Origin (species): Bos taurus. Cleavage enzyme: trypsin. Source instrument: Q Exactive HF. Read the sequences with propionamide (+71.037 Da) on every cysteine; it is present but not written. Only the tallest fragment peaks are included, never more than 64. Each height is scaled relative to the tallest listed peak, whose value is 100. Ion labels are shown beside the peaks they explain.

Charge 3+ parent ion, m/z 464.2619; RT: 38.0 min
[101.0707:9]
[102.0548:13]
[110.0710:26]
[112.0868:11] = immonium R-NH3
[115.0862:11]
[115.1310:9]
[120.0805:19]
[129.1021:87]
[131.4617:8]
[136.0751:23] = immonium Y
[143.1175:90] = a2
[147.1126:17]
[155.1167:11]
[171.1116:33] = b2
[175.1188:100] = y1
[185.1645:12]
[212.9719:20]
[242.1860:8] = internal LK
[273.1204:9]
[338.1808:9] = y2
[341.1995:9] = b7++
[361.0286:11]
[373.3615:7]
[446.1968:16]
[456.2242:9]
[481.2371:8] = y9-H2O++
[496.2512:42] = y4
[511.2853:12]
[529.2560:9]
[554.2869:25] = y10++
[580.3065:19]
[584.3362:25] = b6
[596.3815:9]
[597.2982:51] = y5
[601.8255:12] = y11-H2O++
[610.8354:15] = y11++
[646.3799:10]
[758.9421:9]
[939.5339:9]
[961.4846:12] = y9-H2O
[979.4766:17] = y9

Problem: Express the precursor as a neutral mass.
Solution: 1389.764 Da, obtained as 3 × (m/z − 1.00728).

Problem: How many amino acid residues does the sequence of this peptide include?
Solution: A total of 13 residues.

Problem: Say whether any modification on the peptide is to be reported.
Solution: The answer is no.

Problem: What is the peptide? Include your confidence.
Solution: AVLKDGPLTGTYR [99%]

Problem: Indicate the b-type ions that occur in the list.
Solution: b2, b6 and b7.

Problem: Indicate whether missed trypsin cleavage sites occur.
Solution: No cut occurred after K4, so the count is 1.